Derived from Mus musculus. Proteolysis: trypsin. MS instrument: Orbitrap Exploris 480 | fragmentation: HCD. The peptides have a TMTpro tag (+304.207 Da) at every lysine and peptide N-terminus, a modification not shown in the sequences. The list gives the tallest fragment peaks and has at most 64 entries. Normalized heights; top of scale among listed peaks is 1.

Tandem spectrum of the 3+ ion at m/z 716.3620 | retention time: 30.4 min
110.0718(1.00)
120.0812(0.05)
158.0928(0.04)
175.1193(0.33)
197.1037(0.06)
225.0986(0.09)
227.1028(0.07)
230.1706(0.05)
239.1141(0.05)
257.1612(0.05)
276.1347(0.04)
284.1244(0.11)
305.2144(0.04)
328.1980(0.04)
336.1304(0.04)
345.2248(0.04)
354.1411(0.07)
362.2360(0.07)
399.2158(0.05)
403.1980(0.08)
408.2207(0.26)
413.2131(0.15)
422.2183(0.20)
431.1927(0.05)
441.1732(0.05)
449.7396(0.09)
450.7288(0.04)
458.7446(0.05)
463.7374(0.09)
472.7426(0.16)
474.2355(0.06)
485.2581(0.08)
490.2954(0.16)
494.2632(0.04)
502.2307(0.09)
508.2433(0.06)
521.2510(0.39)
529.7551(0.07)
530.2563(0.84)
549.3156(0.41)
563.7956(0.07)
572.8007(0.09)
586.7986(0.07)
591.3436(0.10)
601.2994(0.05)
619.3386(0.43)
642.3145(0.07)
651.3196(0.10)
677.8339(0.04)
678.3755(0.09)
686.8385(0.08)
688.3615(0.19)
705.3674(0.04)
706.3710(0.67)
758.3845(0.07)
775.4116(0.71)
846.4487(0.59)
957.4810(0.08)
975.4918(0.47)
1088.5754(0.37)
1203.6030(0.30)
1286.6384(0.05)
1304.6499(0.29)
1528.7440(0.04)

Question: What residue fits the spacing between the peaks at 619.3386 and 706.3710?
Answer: The gap amounts to 87.0324; the matching residue is serine (S) at residue mass 87.0320.

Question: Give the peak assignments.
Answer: 175.1193 [y1] | 345.2248 [y3] | 549.3156 [y5] | 775.4116 [y7] | 846.4487 [y8] | 975.4918 [y9] | 1088.5754 [y10] | 1203.6030 [y11] | 1304.6499 [y12] | 1528.7440 [y14] | 362.2360 [b1] | 490.2954 [b2] | 619.3386 [b3] | 706.3710 [b4] | 422.2183 [b5^2] | 472.7426 [b6^2] | 530.2563 [b7^2] | 586.7986 [b8^2] | 651.3196 [b9^2] | 686.8385 [b10^2] | 158.0928 [y1-17] | 257.1612 [y2-17] | 328.1980 [y3-17] | 758.3845 [y7-17] | 957.4810 [y9-18] | 1286.6384 [y12-18] | 688.3615 [b4-18] | 413.2131 [b5-18^2] | 463.7374 [b6-18^2] | 521.2510 [b7-18^2] | 642.3145 [b9-18^2] | 677.8339 [b10-18^2] | 591.3436 [a3] | 678.3755 [a4] | 197.1037 [int. SH-28] | 225.0986 [int. SH] | 227.1028 [int. PE] | 239.1141 [int. HT] | 276.1347 [int. GFA] | 284.1244 [int. PEG] | 336.1304 [int. ESH-18] | 354.1411 [int. ESH] | 431.1927 [int. PEGF] | 441.1732 [int. SHTD] | 502.2307 [int. PEGFA] | 601.2994 [int. PEGFAV] | 110.0718 [imm(H)] | 120.0812 [imm(F)] | 305.2144 [cleaved tag]

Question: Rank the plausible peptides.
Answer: GQESHTDIEAPEGFAVR
ID confidence: 0.99

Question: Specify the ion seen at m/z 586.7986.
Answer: The signal at m/z 586.7986 is annotated b8^2: the first 8 residues (GQESHTDI), charge 2+.

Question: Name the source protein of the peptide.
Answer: Complement C1r subcomponent-like protein (C1rl, Q3UZ09), residues 67 to 83.

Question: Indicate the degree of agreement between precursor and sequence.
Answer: The calculated value is m/z 716.3611, and the resulting error is +1.2 ppm.